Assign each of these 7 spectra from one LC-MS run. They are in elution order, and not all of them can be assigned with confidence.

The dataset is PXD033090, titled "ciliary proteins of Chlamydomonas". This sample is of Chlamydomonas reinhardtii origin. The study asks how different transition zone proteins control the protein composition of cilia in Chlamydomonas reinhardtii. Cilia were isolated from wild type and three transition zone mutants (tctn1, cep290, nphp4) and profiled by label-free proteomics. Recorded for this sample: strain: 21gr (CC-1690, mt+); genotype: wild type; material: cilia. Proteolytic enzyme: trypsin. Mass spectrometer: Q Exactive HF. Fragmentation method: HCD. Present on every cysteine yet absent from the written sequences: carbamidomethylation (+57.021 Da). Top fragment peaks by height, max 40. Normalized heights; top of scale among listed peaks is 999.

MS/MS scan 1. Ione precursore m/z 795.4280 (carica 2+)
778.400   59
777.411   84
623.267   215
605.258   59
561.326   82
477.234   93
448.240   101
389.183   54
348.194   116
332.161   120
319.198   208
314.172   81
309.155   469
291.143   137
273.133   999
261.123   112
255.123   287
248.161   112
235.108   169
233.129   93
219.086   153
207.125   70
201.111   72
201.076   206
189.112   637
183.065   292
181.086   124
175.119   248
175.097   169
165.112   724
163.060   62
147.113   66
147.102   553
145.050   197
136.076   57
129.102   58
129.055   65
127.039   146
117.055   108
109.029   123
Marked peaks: 175.12 y1
Match: AAAAAAGAAAAAGAGRPHR picked at isotope +1 (0.55)

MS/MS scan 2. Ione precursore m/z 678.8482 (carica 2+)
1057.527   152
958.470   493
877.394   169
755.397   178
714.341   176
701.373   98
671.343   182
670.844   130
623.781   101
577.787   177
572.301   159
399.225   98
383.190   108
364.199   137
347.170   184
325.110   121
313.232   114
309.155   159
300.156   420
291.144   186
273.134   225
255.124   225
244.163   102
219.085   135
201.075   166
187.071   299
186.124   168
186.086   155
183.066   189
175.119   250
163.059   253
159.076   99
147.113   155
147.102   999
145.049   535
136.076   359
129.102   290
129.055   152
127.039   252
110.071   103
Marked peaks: 175.12 y1, 958.47 y12, 187.07 b2, 300.16 b3, 399.23 b4, 714.34 b9, 159.08 a2
Match: DALVGGSGGGGGLSPR (0.75)

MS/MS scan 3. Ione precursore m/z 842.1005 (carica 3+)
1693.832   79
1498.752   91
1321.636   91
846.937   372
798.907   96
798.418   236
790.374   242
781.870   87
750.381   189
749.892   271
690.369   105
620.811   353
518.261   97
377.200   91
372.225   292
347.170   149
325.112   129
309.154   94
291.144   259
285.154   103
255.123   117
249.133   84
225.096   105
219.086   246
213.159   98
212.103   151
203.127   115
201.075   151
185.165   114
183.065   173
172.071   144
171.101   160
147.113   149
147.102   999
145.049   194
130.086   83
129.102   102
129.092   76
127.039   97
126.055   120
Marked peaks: 147.11 y1, 372.23 y4, 1498.75 y16, 749.89 y16^2, 798.42 y17^2, 846.94 y18^2, 213.16 b2, 129.10 y1-18, 130.09 y1-17, 1693.83 b18-18, 185.17 a2, 518.26 internal PPPPE
Match: LVSASSSGAAPPPPEPEHVAAGAAPAGK picked at isotope +1 (0.60)

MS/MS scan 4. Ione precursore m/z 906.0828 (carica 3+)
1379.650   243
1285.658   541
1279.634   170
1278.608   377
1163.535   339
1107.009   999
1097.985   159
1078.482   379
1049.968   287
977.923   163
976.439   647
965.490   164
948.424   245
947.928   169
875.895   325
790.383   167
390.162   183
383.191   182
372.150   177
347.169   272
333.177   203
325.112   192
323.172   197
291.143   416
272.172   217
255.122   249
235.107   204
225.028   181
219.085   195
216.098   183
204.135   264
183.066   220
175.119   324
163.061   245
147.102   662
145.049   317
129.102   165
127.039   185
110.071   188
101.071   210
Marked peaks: 175.12 y1, 790.38 y18^2, 875.90 y21^2, 947.93 y23^2, 976.44 y24^2, 1049.97 y25^2, 1078.48 y26^2, 1107.01 y27^2, 1163.54 y28^2, 390.16 b5, 1097.99 y27-18^2, 372.15 b5-18, 216.10 internal SGA, 948.42 y23^2 isotope
Match: SSSGALGGFGGSGGGGGGFGGGGGSMRPTSAAR picked at isotope +1 (0.90)
Intensity explained: 41%

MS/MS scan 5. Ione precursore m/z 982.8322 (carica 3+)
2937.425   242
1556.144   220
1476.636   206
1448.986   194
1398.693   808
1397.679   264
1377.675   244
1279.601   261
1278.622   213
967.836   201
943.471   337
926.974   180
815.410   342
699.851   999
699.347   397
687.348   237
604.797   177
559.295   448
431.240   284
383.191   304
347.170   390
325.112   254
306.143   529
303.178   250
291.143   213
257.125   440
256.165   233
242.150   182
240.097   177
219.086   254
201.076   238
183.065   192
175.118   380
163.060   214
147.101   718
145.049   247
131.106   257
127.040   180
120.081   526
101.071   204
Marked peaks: 175.12 y1, 303.18 y2, 431.24 y3, 559.30 y4, 687.35 y5, 815.41 y6, 943.47 y7, 256.17 b3, 1278.62 b15, 1377.68 b16, 242.15 internal AAV, 101.07 imm Q
Match: AALASAMGAHPSAAAVLQQQQQQQQQQR picked at isotope +1 (0.85)
Intensity explained: 27%

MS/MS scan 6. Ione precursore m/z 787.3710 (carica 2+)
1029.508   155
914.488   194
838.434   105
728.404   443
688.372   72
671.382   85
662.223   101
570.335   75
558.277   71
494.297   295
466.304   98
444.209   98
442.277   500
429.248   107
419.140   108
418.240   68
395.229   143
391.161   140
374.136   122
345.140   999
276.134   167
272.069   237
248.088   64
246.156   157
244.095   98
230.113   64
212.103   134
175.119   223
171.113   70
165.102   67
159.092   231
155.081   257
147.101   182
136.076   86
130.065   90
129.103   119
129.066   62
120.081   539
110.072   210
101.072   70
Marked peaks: 248.09 y3, 345.14 y4, 444.21 y5, 838.43 y9, 101.07 imm Q, 136.08 imm Y
Match: CGINYQPPTVVPGGD (0.60); SGGGGPETERDREAR (0.15)

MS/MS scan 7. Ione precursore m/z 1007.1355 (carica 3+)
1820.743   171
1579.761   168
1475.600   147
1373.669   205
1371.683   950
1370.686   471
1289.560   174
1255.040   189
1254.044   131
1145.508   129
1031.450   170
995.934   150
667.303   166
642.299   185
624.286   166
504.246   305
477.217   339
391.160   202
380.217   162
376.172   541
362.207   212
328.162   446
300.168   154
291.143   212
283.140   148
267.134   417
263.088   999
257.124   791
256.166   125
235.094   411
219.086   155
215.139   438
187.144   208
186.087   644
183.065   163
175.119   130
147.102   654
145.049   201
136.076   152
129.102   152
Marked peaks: 175.12 y1, 328.16 b4, 300.17 a4
Match: QAAGLNGSSGGGGAAGGSGGGGAGGSGGSGGSSPDKRR picked at isotope +2 (0.30); QAAGLN[Deamidated]GSSGGGGAAGGSGGGGAGGSGGSGGSSPDKRR picked at isotope +1 (0.10)